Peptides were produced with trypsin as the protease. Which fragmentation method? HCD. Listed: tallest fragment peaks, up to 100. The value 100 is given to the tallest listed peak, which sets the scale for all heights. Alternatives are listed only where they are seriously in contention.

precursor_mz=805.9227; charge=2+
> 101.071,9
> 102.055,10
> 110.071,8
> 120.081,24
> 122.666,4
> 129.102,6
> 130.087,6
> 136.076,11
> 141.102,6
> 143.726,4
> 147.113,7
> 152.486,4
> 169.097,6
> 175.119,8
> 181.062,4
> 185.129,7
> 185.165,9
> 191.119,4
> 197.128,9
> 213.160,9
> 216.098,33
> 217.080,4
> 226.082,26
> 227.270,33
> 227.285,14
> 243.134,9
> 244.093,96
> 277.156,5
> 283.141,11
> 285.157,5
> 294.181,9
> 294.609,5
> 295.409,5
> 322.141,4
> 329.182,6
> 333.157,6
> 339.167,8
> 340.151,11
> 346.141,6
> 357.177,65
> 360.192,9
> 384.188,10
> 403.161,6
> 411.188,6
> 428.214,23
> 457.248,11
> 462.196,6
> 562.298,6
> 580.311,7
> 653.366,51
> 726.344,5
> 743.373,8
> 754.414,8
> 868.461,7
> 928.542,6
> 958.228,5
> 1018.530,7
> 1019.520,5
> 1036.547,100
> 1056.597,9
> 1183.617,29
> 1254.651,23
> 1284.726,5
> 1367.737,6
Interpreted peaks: 147.113 -> y1 +K; 294.181 -> y2 +F; 457.248 -> y3 +Y; 653.366 -> y5 +PV; 754.414 -> y6 +T; 868.461 -> y7 +N; 1036.547 -> y9 +PA; 1183.617 -> y10 +F; 1254.651 -> y11 +A; 1367.737 -> y12 +I; 244.093 -> b2 +NE; 357.177 -> b3 +I; 428.214 -> b4 +A; 743.373 -> b7 +FPA; 129.102 -> y1-H2O; 130.087 -> y1-NH3; 277.156 -> y2-NH3; 1018.530 -> y9-H2O; 1019.520 -> y9-NH3; 226.082 -> b2-H2O; 339.167 -> b3-H2O; 340.151 -> b3-NH3; 411.188 -> b4-NH3; 726.344 -> b7-NH3; 216.098 -> a2; 329.182 -> a3; 141.102 -> internal PA-CO; 169.097 -> internal PA; 185.129 -> internal IA; 197.128 -> internal PV; 243.134 -> internal EI; 283.141 -> internal PAN; 360.192 -> internal PVY; 384.188 -> internal PANT; 580.311 -> internal PANTPV; 102.055 -> E immonium; 120.081 -> F immonium; 136.076 -> Y immonium
Candidates:
* NEIAFPANTPVYFK (90%)
Modified residues: none; Calculated monoisotopic mass: 1609.8140 Da; Intensity explained: 79%; Bond coverage: 10 of 13; Cleavage: one end was not made by the enzyme; Order taken from the database: N1-E2, P6-A7, P10-V11